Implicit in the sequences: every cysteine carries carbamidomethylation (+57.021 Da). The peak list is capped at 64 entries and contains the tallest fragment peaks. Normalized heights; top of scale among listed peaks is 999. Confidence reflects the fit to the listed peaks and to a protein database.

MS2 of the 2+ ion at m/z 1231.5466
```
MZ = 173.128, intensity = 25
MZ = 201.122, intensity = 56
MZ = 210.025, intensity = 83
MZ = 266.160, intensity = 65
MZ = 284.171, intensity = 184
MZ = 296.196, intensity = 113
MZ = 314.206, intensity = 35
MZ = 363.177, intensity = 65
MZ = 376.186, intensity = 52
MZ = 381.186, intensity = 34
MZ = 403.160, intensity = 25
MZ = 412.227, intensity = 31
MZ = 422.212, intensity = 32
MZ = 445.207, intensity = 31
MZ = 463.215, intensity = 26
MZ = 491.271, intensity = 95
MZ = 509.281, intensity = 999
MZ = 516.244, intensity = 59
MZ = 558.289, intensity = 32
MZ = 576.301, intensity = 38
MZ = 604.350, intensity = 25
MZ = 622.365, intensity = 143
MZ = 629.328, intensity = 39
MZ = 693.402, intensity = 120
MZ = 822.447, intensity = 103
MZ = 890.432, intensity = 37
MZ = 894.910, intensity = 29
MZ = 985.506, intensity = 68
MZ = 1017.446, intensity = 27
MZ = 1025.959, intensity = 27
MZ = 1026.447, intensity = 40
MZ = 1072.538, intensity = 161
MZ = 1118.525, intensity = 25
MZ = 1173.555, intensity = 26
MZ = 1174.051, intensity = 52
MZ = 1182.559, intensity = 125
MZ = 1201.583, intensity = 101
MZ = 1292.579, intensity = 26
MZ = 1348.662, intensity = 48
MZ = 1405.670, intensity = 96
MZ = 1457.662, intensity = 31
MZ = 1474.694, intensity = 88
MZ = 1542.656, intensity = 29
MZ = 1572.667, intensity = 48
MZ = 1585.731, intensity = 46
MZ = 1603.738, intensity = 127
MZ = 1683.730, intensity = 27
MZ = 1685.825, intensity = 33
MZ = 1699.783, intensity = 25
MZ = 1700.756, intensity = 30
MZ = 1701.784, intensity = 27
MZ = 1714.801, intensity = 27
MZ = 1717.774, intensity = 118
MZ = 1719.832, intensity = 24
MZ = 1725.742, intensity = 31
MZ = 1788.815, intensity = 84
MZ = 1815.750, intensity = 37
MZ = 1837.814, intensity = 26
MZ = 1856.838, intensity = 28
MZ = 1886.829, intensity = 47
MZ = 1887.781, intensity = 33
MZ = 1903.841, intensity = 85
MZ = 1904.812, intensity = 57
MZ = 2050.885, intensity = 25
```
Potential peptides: {"LSIFDANES[Phospho]GFESYEALPQHK": "secure, 99%"}
PTMs: phosphorylation on S9
Formula: C107H157N26O39P
Precursor mass error: -2.1 ppm
Matched intensity: 77%
Protein: DNA (cytosine-5)-methyltransferase 1 (DNMT1, P26358)
Position in protein: 386-406
Species: Homo sapiens
Interpreted peaks: y(4) = 509.281, y(2) = 284.171, y(9) = 1072.538, y(5) = 622.365, y(14)-H3PO4 = 1603.738, parent-H3PO4 2+ = 1182.559, y(6) = 693.402, y(15)-H3PO4 = 1717.774, b(3)-H2O = 296.196, y(7) = 822.447, y(10) = 1201.583, y(12) = 1405.670, y(4)-H2O = 491.271, y(13)-H3PO4 = 1474.694, y(17)-H3PO4 = 1903.841, y(16)-H3PO4 = 1788.815, y(8) = 985.506, internal PQH = 363.177, y(2)-H2O = 266.160, b(2) = 201.122, internal IFD = 376.186, y(13) = 1572.667, y(18)-H3PO4 2+ isotope = 1026.447, b(6)-H2O = 629.328, b(5) = 576.301, y(15) = 1815.750, b(3) = 314.206, b(5)-H2O = 558.289, y(3) = 412.227, y(16)-H3PO4 2+ = 894.910, b(14)-H3PO4 = 1542.656, y(18)-H3PO4 2+ = 1025.959, internal SIFD = 463.215, b(12)-H3PO4 = 1292.579, a(2) = 173.128

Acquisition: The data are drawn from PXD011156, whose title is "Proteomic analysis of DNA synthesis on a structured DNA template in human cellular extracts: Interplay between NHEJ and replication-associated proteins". The biological source of the sample is Homo sapiens. MS instrument: Q Exactive.